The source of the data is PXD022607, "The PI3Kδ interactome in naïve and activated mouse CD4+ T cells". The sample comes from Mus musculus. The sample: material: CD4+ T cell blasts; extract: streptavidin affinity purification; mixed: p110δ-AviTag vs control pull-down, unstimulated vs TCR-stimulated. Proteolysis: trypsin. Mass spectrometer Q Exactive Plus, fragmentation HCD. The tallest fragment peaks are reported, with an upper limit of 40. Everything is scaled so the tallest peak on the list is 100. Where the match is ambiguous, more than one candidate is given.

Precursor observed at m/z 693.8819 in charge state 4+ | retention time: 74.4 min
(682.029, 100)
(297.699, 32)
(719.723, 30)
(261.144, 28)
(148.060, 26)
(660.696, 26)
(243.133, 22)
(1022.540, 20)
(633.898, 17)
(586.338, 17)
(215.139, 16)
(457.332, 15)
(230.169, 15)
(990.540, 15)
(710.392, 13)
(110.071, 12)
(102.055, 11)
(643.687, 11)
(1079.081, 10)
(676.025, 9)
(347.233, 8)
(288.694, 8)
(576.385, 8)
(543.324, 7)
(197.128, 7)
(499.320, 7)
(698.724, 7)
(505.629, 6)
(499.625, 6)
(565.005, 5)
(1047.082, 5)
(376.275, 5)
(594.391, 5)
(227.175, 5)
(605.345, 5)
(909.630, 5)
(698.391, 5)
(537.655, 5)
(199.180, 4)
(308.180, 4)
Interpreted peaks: 148.06 is y(1) +E; 261.14 is y(2) +I; 457.33 is b(2) +[+229.1629]-KV; 594.39 is b(3) +H; 297.70 is b(3)++; 347.23 is b(4)++ +V; 576.39 is b(6)++ +TK[+229.1629]; 633.90 is b(7)++ +D; 505.63 is b(9)+++ +M[+15.9949]T; 543.32 is b(10)+++ +L; 586.34 is b(11)+++ +E; 605.35 is b(12)+++ +G; 643.69 is b(13)+++ +D; 1022.54 is b(14)++ +D; 682.03 is b(14)+++; 1079.08 is b(15)++ +L; 719.72 is b(15)+++; 243.13 is y(2)-H2O; 288.69 is b(3)-H2O++; 197.13 is TL-H2O internal; 199.18 is LI-CO internal; 215.14 is TL internal; 227.18 is LI internal; 102.06 is imm(E); 110.07 is imm(H); 230.17 is whole tag
Leading candidate: [+229.1629]-KVHVTK[+229.1629]DM[+15.9949]TLEGDDLILEIE (55%) or K[+229.1629]VHVTK[+229.1629]DM[+15.9949]TLEGDDLILEIE (40%)